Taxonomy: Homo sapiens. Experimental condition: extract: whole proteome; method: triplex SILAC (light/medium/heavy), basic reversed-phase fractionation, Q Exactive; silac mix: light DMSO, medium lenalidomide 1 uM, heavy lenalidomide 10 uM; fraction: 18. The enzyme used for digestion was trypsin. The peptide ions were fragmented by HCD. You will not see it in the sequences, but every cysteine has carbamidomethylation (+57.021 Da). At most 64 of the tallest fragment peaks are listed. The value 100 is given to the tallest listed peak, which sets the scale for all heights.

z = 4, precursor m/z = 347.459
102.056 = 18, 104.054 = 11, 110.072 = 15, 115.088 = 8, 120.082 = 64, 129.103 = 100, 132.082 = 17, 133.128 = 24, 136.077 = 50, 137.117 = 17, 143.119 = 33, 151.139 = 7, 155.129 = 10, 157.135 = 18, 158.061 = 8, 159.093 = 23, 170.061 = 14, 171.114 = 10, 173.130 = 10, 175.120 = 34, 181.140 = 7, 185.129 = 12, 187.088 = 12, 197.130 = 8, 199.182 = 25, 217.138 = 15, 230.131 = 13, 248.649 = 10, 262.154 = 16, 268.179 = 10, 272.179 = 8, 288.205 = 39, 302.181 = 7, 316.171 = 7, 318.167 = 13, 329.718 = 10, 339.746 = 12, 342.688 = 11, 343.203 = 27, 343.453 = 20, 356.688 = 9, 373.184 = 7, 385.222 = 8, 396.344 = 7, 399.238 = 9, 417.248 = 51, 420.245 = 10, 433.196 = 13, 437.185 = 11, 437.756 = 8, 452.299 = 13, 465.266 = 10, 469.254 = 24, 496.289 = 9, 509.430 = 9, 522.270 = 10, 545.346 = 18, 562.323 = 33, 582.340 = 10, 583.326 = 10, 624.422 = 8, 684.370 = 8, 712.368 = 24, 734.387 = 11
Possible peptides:
1) KRLDSELKELR, very high
Modified residues: none
Theoretical neutral mass: 1385.7991 Da
Intensity explained: 30%
Cleavages seen: 7 of 10
Source protein: Golgin subfamily A member 3 (GOLGA3, Q08378)
Position in protein: 874-884
Organism: Homo sapiens
Neutral mass: 1385.807 Da
Identified fragments:
E immonium: 102.056
y1: 175.120
b4-NH3++: 248.649
b2-NH3: 268.179
y2: 288.205
y5++: 329.718
precursor-NH3++++: 343.203
precursor-NH3++++ isotope: 343.453
b6-NH3++: 356.688
int. RLD: 385.222
y3-H2O: 399.238
y3: 417.248
y10+++: 420.245
y7++: 437.756
b4-NH3: 496.289
y4: 545.346
b5-H2O: 582.340
b5-NH3: 583.326
b6-NH3: 712.368